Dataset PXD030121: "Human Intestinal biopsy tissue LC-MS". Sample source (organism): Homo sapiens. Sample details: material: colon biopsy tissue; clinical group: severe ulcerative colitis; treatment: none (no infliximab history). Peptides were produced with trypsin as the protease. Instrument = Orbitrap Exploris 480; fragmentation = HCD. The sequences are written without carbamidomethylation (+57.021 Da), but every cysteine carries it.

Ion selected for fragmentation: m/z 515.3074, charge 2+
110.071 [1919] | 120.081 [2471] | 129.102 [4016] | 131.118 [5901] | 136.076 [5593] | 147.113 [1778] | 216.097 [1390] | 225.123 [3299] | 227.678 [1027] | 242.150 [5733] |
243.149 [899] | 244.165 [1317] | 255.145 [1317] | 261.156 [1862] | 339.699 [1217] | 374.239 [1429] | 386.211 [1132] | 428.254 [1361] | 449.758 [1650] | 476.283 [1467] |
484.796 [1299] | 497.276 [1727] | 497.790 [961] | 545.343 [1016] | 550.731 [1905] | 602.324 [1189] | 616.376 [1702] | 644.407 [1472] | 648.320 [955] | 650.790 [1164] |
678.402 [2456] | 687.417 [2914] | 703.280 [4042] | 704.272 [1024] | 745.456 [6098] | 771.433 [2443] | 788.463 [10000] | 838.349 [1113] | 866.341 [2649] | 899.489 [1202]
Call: LQTAAK[Carbamyl]LNK, probability 90%
PTMs: carbamylation on K6 | Monoisotopic mass: 1028.5978 Da | Error: +2.3 ppm | Bonds covered: 7 of 8 | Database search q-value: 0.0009 | Organism: Homo sapiens
Interpreted peaks: 147.113 (y1), 261.156 (y2), 374.239 (y3), 545.343 (y4), 616.376 (y5), 687.417 (y6), 788.463 (y7), 242.150 (b2), 129.102 (y1-H2O), 771.433 (y7-NH3), 899.489 (y8-NH3), 449.758 (y8-H2O++), 225.123 (b2-NH3)